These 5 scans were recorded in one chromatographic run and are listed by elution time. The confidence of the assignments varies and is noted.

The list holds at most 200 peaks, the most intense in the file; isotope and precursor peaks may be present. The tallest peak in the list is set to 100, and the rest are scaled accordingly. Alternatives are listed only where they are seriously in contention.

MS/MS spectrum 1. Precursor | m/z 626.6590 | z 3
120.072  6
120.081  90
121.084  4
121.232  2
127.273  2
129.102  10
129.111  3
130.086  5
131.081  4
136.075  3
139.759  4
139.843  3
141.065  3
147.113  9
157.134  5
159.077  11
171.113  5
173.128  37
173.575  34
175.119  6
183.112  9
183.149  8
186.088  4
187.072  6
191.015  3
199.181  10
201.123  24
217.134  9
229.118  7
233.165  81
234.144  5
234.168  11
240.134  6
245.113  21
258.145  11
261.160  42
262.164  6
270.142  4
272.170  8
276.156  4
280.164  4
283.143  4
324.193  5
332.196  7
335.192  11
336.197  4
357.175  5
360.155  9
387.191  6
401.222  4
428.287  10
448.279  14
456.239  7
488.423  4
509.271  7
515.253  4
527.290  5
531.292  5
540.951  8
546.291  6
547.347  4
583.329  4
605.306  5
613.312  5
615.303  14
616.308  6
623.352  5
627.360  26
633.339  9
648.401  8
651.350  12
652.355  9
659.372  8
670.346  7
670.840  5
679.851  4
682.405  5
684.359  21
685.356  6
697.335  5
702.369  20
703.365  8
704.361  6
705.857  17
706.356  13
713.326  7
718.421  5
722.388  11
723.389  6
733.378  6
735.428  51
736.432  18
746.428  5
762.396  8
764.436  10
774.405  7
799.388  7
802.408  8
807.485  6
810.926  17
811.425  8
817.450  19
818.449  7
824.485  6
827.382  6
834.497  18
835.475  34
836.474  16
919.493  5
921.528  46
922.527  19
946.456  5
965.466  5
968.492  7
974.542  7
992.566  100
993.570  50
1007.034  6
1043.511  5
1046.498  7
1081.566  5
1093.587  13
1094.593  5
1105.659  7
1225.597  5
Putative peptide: IGLHTELAPFD[Dehydrated]PTVEEK
Confidence: more likely than not, 70%
Alternatives: IGLHTELAPFDPTVEE[Dehydrated]K [less likely, 10%]
Ion assignments (top candidate): 147.11 y1, 276.16 y2, 605.31 y5, 702.37 y6, 799.39 y7, 946.46 y8, 1043.51 y9, 171.11 b2, 651.35 b6, 764.44 b7, 835.48 b8, 129.10 y1-H2O, 130.09 y1-NH3, 258.15 y2-H2O, 387.19 y3-H2O, 684.36 y6-H2O, 633.34 b6-H2O, 746.43 b7-H2O, 817.45 b8-H2O, 531.29 b10-H2O 2+, 623.35 a6, 120.08 imm. F, 121.08 imm. F 13C, 652.36 b6 13C, 818.45 b8-H2O 13C, 836.47 b8 13C

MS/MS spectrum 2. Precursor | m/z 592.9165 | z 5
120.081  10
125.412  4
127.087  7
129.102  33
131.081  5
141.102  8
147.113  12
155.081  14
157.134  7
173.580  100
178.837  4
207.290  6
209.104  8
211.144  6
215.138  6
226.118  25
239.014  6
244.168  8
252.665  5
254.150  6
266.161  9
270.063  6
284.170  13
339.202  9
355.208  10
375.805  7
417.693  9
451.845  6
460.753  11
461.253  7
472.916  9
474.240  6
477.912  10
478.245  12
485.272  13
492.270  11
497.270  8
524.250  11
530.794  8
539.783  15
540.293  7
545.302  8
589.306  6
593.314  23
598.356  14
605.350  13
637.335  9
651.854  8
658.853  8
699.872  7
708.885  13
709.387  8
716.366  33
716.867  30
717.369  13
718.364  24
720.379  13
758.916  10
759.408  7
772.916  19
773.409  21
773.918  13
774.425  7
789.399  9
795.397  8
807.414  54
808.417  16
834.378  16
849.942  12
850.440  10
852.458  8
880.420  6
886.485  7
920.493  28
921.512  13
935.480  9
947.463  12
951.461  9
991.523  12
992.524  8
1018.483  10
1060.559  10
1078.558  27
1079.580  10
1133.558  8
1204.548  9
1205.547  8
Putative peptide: KIADALASAAGHLD[Dehydrated]DLPGALSALSDLHAHK
Confidence: about even, 40%
Alternatives: KIAD[Dehydrated]ALASAAGHLDDLPGALSALSDLHAHK [less likely, 20%]; KIADALAS[Dehydrated]AAGHLDDLPGALSALSDLHAHK [less likely, 15%]; KIADALASAAGHLDD[Dehydrated]LPGALSALSDLHAHK [less likely, 10%]
Ion assignments (top candidate): 147.11 y1, 284.17 y2, 355.21 y3, 492.27 y4, 605.35 y5, 720.38 y6, 807.41 y7, 920.49 y8, 460.75 y8 2+, 991.52 y9, 1078.56 y10, 539.78 y10 2+, 708.89 y14 2+, 472.92 y14 3+, 1060.56 y21 2+, 485.27 b11 2+, 658.85 b14 2+, 716.37 b15 2+, 477.91 b15 3+, 772.92 b16 2+, 849.94 b18 2+, 129.10 y1-H2O, 266.16 y2-H2O, 789.40 y7-H2O, 651.85 y13-NH3 2+, 699.87 y14-H2O 2+, 589.31 parent-H2O 5+, 226.12 int(PGA), 339.20 int(LPGA), 497.27 int(PGALSA), 461.25 y8 2+ 13C, 478.25 b15 3+ 13C, 709.39 y14 2+ 13C, 716.87 b15 2+ 13C, 717.37 b15 2+ 13C2, 808.42 y7 13C, 850.44 b18 2+ 13C, 992.52 y9 13C

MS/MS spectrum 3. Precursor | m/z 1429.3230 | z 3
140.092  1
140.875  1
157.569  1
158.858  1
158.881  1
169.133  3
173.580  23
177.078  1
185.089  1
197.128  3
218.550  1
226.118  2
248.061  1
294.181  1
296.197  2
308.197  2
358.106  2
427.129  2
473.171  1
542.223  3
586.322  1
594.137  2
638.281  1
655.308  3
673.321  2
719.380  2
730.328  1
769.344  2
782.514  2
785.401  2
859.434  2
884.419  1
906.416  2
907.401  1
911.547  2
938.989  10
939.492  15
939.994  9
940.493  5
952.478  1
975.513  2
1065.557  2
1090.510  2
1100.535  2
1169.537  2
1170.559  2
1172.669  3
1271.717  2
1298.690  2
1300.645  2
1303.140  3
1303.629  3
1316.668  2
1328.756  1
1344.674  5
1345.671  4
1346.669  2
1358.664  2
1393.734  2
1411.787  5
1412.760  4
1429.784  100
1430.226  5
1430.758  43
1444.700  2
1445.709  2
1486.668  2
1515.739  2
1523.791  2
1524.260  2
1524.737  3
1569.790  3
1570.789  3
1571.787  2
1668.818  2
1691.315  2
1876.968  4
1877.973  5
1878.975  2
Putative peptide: EMDSC[Methylthio]PVVGEFPSQNDINLSEAPPLPQPEVIHNMTEFK as its M+1 isotope
Confidence: about even, 55%
Ion assignments: 294.18 y2, 655.31 y5, 769.34 y6, 906.42 y7, 1344.67 y11, 1569.79 y13, 785.40 y13 2+, 1876.97 y16, 938.99 y16 2+, 638.28 y5-NH3, 1100.54 y9-H2O, 1358.66 y24-NH3 2+, 358.11 b3-H2O, 594.14 b5-H2O, 296.20 int(PVV), 308.20 int(PPL), 542.22 int(PSQND), 939.49 y16 2+ 13C, 939.99 y16 2+ 13C2, 940.49 y16 2+ 13C3, 1345.67 y11 13C, 1346.67 y11 13C2, 1570.79 y13 13C, 1571.79 y13 13C2, 1877.97 y16 13C, 1878.98 y16 13C2

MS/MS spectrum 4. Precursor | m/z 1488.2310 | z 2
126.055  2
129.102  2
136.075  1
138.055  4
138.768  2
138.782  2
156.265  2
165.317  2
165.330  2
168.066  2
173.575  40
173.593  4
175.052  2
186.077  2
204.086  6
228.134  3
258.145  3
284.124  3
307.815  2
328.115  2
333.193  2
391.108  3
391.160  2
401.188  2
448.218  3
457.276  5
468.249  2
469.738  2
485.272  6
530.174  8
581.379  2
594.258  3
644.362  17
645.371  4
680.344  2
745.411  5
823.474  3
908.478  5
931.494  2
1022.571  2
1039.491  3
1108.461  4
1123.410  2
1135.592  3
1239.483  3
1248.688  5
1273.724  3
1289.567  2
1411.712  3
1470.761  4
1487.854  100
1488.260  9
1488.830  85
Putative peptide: KENIPLQFSEDC[Methylthio]LYLNIYTPADLTK as its M+1 isotope
Confidence: highly likely, 90%
Chemical formula: C134H208N30O42S2
Matched intensity: 16%
Bond coverage: 8 of 24
Ion assignments: 644.36 y6, 745.41 y7, 908.48 y8, 1135.59 y10, 1248.69 y11, 258.15 b2, 485.27 b4, 823.47 b7, 129.10 y1-H2O, 468.25 b4-NH3, 457.28 a4, 284.12 int(PAD), 136.08 imm. Y, 645.37 y6 13C

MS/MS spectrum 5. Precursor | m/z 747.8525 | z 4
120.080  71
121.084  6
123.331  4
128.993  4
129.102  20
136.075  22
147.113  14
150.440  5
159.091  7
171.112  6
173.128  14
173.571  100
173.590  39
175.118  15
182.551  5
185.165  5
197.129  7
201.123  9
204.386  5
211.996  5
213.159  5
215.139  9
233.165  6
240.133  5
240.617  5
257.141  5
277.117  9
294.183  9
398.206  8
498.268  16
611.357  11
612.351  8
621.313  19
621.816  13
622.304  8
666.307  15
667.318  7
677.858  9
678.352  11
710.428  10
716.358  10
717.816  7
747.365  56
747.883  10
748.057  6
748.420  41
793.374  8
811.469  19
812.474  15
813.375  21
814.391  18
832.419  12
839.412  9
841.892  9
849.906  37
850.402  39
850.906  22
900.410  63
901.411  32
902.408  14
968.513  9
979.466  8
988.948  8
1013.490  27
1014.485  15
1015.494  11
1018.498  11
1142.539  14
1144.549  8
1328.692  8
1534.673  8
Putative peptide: RTEKEPNISADLNDDFEISFC[Methylthio]QTIR as its M+1 isotope
Confidence: highly likely, 90%
Chemical formula: C126H199N35O45S2
Matched intensity: 42%
Bond coverage: 10 of 24
Ion assignments: 175.12 y1, 666.31 y5, 813.38 y6, 900.41 y7, 1013.49 y8, 1142.54 y9, 968.51 b8, 621.31 b11 2+, 677.86 b12 2+, 849.91 b15 2+, 498.27 b4-NH3, 120.08 imm. F, 121.08 imm. F 13C, 621.82 b11 2+ 13C, 850.40 b15 2+ 13C, 850.91 b15 2+ 13C2, 901.41 y7 13C, 902.41 y7 13C2, 1014.49 y8 13C, 1015.49 y8 13C2

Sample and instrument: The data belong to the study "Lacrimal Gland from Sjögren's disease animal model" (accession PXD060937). The sample analysed here came from Mus musculus. Sample conditions: material: lacrimal gland; strain: BALB/c; health: healthy control; time: 38 weeks of age; extract: urea lysate, S-Trap tryptic digest. Cleavage enzyme: trypsin. Fragment spectra were generated by HCD and measured on Orbitrap Fusion ETD.